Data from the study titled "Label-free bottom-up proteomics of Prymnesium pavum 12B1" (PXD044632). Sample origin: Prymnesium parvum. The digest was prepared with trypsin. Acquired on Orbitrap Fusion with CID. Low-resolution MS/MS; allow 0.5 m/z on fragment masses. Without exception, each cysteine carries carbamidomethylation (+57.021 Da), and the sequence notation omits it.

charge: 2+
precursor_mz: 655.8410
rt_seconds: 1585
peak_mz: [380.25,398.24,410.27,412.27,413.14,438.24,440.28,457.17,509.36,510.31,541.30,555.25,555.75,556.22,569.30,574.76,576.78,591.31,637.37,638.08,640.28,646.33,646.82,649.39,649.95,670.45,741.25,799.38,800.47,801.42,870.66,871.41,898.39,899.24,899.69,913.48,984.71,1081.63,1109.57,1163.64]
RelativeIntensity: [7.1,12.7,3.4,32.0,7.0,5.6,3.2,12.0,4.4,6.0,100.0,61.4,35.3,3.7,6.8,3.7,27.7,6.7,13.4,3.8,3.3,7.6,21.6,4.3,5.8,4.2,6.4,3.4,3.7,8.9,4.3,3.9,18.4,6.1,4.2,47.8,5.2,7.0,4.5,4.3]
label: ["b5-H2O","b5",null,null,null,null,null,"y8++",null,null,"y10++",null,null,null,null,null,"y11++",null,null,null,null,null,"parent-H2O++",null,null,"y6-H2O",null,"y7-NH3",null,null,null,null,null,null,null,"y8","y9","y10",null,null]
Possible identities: {"ASAPAPQQQSGLR": "90%"}
Modifications: none
Chemical formula: C54H91N19O19
Calculated monoisotopic mass: 1309.6739 Da
Mass error: -4.9 ppm
Backbone bonds with an ion: 4 of 12
From protein: MARVEL domain-containing protein (AB1Y20_023277, A0AB34JDC9)
Protein positions: 145-157
Organism: Prymnesium parvum